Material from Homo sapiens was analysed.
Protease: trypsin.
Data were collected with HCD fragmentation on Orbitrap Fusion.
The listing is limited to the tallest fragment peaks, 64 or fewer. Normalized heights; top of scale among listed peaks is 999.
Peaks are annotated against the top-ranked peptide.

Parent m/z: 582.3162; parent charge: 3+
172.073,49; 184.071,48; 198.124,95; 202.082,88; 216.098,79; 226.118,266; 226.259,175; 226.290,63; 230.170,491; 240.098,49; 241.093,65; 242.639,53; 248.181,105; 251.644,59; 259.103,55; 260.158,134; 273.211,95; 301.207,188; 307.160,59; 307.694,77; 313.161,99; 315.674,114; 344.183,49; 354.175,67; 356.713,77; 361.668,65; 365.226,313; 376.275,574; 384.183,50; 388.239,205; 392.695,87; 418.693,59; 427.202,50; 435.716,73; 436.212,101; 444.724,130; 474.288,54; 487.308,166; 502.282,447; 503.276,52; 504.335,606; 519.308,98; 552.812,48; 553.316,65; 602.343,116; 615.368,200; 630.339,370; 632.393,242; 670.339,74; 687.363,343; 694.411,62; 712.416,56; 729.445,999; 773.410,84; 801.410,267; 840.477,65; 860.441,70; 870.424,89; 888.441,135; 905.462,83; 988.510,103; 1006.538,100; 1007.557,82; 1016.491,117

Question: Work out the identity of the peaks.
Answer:
- 376.275: y1
- 504.335: y2
- 632.393: y3
- 729.445: y4
- 365.226: y4++
- 301.207: b1
- 388.239: b2
- 502.282: b3
- 630.339: b4
- 687.363: b5
- 801.410: b6
- 888.441: b7
- 1016.491: b8
- 487.308: y2-NH3
- 615.368: y3-NH3
- 712.416: y4-NH3
- 356.713: y4-NH3++
- 840.477: y5-NH3
- 670.339: b5-NH3
- 870.424: b7-H2O
- 273.211: a1
- 474.288: a3
- 602.343: a4
- 773.410: a6
- 860.441: a7
- 172.073: internal GN
- 184.071: internal SN-H2O
- 198.124: internal QP-CO
- 202.082: internal SN
- 216.098: internal SQ
- 226.118: internal QP
- 241.093: internal GNS-H2O
- 259.103: internal GNS
- 354.175: internal QPQ
- 230.170: cleaved tag

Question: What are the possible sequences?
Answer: (+229.16)-ASNQGNSQPQQK(+229.16)
Conf.: 0.99

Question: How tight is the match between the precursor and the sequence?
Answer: Calc. m/z 582.3163, error -0.1 ppm.